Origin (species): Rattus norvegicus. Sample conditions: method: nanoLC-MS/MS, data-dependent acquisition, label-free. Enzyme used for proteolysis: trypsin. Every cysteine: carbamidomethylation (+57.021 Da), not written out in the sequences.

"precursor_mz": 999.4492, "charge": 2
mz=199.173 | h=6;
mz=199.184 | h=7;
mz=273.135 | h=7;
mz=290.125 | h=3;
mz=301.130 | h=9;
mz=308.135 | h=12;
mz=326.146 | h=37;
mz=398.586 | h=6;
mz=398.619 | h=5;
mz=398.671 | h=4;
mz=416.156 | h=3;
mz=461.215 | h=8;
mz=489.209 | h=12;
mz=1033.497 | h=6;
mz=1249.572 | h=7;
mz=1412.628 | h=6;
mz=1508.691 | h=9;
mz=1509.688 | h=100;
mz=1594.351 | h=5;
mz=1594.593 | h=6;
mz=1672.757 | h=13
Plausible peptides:
  TSHYPYSEEVLQ[Deamidated]LCDR 0.80
  another sequence or form 0.20
Explained peaks:
internal HY-CO	273.135
internal HY	301.130
b3-H2O	308.135
b3	326.146
a4	461.215
b4	489.209
y8	1033.497
y10	1249.572
y11	1412.628
y12	1509.688
y13	1672.757